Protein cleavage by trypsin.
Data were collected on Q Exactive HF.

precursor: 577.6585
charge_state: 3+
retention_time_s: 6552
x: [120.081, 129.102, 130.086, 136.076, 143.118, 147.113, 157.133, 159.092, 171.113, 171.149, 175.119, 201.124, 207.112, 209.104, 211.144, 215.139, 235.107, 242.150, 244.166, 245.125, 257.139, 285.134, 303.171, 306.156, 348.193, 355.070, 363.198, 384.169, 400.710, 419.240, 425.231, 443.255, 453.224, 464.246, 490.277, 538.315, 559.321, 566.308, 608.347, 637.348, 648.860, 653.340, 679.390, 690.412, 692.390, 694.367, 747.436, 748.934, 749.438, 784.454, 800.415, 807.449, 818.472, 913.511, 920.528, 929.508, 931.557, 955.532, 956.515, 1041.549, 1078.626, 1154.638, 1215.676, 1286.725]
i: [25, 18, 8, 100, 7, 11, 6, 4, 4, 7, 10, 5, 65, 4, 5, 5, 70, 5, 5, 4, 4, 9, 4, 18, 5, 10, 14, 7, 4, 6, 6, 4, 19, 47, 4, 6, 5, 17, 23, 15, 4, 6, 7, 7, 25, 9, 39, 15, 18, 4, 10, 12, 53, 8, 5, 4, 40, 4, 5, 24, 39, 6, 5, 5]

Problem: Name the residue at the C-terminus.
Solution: It is arginine (R).

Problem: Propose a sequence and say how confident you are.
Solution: YALPAHFIAGILTTSR (99%)

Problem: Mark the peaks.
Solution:
136.076,immonium Y
235.107,b2
207.112,a2
818.472,y8
464.246,y4
931.557,y9
747.436,y7
1078.626,y10
120.081,immonium F
692.390,y13++
1041.549,b10
608.347,y11++
453.224,internal PAHF
306.156,internal PAH
749.438,y14++ isotope
566.308,internal PAHFI
748.934,y14++
637.348,internal PAHFIA
363.198,y3
800.415,b7
175.119,y1
285.134,internal HF
690.412,y6
143.118,internal GI-CO
419.240,internal LPAH
1154.638,b11
653.340,b6
559.321,y5-H2O
1286.725,y12
242.150,internal IAG
348.193,b3
1215.676,y11
211.144,internal LP
215.139,internal LT
400.710,b7++
784.454,y15++
209.104,internal AH
245.125,y2-NH3
257.139,internal HF-CO
171.113,internal GI